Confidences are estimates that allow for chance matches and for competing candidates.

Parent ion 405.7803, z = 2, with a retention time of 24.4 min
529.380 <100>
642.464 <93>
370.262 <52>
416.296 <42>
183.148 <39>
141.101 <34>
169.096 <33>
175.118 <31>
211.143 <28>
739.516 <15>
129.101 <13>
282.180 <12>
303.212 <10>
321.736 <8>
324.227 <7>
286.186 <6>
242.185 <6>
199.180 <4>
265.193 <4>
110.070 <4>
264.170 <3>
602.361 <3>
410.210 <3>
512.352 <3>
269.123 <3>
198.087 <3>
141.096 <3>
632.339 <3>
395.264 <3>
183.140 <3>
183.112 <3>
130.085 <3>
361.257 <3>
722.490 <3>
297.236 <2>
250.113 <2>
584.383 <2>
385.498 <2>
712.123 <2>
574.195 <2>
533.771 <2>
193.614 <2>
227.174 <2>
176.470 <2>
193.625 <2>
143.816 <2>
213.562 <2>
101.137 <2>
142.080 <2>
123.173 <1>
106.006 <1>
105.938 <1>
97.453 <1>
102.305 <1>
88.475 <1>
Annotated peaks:
y1: 175.118
y2: 303.212
y3: 416.296
y4: 529.380
y4(2+): 265.193
y5: 642.464
y5(2+): 321.736
y6: 739.516
y6(2+): 370.262
b2: 169.096
b3: 282.180
b4: 395.264
y2-NH3: 286.186
y4-NH3: 512.352
y6-NH3: 722.490
b3-H2O: 264.170
a2: 141.101
int. PL-CO: 183.148
int. LI-CO: 199.180
int. PL: 211.143
int. LI: 227.174
int. LK: 242.185
int. PLI: 324.227
Best match: APLILKR
Confidence in the match: almost certain, 99%
PTMs: none
Formula: C38H71N11O8
Calculated monoisotopic mass: 809.5487 Da
Mass error: -3.3 ppm
Share of listed intensity explained: 87%
Cleavages seen: 6 of 6
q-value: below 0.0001
Protein match: tRNA uridine 5-carboxymethylaminomethyl modification enzyme MnmG (mnmG, A5FL86)
Organism: Flavobacterium johnsoniae
Neutral mass: 809.546 Da
Residues the ladder does not order: none

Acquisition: Species: Flavobacterium johnsoniae UW101. The sample: strain: UW101; extract: SDS-PAGE gel bands, trypsin digest. The digesting enzyme was trypsin. Which instrument? Orbitrap Fusion Lumos.